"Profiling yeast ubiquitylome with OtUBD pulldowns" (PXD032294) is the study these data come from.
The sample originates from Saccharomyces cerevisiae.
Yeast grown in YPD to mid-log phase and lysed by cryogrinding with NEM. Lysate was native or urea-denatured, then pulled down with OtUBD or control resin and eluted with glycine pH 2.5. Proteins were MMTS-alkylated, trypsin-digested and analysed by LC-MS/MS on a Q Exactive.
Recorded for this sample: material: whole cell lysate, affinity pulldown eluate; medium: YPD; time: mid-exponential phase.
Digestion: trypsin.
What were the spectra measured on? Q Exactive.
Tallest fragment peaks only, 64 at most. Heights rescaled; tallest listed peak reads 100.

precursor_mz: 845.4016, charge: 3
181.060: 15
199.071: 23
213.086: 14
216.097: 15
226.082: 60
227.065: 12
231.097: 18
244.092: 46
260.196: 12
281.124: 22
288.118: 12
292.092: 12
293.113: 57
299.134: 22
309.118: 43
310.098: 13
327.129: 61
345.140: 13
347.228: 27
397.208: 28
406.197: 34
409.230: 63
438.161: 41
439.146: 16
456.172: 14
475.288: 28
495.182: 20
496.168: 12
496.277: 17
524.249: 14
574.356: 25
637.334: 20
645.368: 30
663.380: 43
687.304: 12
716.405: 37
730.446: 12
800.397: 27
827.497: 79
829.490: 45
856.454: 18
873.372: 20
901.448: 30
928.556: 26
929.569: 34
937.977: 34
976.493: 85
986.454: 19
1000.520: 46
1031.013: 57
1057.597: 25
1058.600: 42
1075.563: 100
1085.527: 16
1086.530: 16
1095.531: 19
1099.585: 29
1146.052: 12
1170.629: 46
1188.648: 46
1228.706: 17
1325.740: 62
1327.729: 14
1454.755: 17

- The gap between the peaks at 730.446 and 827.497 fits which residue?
  A gap of 97.051 fits proline (P), residue mass 97.053.

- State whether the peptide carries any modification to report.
  Yes, list methylthio (MMTS) blocking on C15.

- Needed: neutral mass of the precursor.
  2533.183 Da, where the mass equals 3 times (m/z − 1.00728).

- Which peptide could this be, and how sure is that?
  #1 ENTEGEYSGIEHIVC(mmts)PGVVQSIK	99%

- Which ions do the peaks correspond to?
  {"int(TE-H2O)": 213.086, "a2": 216.097, "b2-H2O": 226.082, "b2-NH3": 227.065, "int(TE)": 231.097, "b2": 244.092, "y2": 260.196, "int(TEG)": 288.118, "int(EY)": 293.113, "b3-H2O": 327.129, "b3": 345.140, "y3": 347.228, "b4-H2O": 456.172, "y4": 475.288, "y5": 574.356, "y7": 730.446, "y8": 827.497, "y16++": 856.454, "y17++": 937.977, "y9": 976.493, "y19++": 1031.013, "y10": 1075.563, "y20-H2O++": 1086.530, "y20++": 1095.531, "y21++": 1146.052, "y11-H2O": 1170.629, "y11": 1188.648, "y13": 1454.755}
Further peaks fit a co-eluting peptide: ESFPGLEVIAGNVVTR (2+, m/z 844.45): y6 645.368, y7 716.405, y8 829.490, y9 928.556, y10 1057.597